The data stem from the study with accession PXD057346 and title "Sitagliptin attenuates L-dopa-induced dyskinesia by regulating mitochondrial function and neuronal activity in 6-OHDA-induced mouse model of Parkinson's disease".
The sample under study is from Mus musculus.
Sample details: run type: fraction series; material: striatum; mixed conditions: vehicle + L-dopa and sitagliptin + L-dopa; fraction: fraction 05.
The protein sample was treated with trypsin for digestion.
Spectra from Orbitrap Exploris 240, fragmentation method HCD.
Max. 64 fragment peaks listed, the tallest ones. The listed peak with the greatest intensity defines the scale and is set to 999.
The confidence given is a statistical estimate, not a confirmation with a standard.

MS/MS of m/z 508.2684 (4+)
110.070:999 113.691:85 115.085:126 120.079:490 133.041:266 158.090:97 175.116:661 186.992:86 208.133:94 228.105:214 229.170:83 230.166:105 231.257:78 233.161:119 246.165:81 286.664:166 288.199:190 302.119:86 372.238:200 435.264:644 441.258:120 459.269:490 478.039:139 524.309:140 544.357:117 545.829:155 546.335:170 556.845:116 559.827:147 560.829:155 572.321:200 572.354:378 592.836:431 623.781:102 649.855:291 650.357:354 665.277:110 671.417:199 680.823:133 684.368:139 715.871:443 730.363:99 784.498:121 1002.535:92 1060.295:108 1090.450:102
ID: [+229.1629]-AASIVLREDNC[+57.0215]HFLR
How sure: high, 99%
Formula: C85[13C]4H145N26[15N]O25S
Calculated mass: 2029.0730 Da
Intensity explained: 68%
Backbone bonds with an ion: 12 of 14
Marked peaks: 175.116 is y1; 288.199 is y2; 435.264 is y3; 572.321 is y4; 286.664 is y4++; 1090.450 is y8; 623.781 is y9++; 372.238 is b2; 459.269 is b3; 572.354 is b4; 671.417 is b5; 784.498 is b6; 592.836 is b9++; 649.855 is b10++; 158.090 is y1-NH3; 441.258 is b3-H2O; 544.357 is a4; 110.070 is imm(H); 120.079 is imm(F); 133.041 is imm(C(cam)); 230.166 is intact tag; 650.357 is b10++ isotope